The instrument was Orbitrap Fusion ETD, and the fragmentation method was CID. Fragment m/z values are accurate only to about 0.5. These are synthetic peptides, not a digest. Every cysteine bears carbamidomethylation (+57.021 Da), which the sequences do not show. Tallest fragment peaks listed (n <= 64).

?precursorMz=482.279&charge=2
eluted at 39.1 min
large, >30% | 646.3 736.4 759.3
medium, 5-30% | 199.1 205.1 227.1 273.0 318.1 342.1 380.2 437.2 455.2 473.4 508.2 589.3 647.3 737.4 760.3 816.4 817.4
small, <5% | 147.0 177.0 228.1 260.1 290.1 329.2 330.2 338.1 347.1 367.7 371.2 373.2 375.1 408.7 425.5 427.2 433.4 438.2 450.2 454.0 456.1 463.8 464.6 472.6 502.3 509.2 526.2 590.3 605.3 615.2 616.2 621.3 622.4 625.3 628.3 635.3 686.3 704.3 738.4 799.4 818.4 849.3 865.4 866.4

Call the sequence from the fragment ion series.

With m/z 482.279 and charge 2+, the precursor has a neutral mass of 962.543 Da.

y ladder, read from the C-terminal end, beginning with water plus a proton (19.018):
y1 147.0: +128.0 = K/Q
y2 260.1: +113.1 = L/I
y3 373.2: +113.1 = L/I
y4 502.3: +129.1 = E
y5 589.3: +87.0 = S
y6 646.3: +57.0 = G
y7 759.3: +113.0 = L/I
y8 816.4: +57.1 = G
Beyond the last y ion, up to the whole peptide (MH+): 147.2 = F

b series (read from the N-terminus; start 1.007, a proton):
b2 205.1: +204.1 = maybe F + G, or G + M(+15.99); order not shown
b3 318.1: +113.0 = L/I
b4 375.1: +57.0 = G
b ion 704.3: +329.2 = an open gap
What is left from the last b ion to MH+ less water: 241.2 = maybe K/Q + L/I; order not shown

The peptide FGIGSEILK is the match, with a theoretical mass of 962.544 Da. The mass differences alone cannot distinguish L from I or K from Q.

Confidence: 99%
Matched peaks:
147.0	y1
260.1	y2
373.2	y3
502.3	y4
589.3	y5
646.3	y6
759.3	y7
380.2	y7++
816.4	y8
408.7	y8++
205.1	b2
318.1	b3
375.1	b4
704.3	b7
177.0	a2
290.1	a3
347.1	a4
473.4	precursor-H2O++
590.3	y5 isotope
647.3	y6 isotope
760.3	y7 isotope